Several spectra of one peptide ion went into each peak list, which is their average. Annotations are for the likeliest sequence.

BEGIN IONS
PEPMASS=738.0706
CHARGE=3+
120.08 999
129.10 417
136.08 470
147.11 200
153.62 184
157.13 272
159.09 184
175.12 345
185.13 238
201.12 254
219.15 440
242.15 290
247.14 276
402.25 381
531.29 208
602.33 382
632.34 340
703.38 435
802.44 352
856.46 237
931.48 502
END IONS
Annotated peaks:
175.12 → y1 +R
402.25 → y4 +GIG
531.29 → y5 +E
602.33 → y6 +A
703.38 → y7 +T
802.44 → y8 +V
931.48 → y9 +E
247.14 → b2 +FV
856.46 → b8
219.15 → a2
157.13 → internal-AI-CO
185.13 → internal-AI
201.12 → internal-VT
242.15 → internal-IQ
120.08 → F immonium
Putative peptide: FVVDPQGIIQAIEVTAEGIGR
Reliability: strong, 90%
From protein: Alkyl hydroperoxide reductase C (ahpC, P0AE08); Residues: 123-143; Order taken from the database: F1-V2, V3-I8, I9-I12, G18-G20

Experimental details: Species of origin: Escherichia coli. Precursor fragmentation: HCD.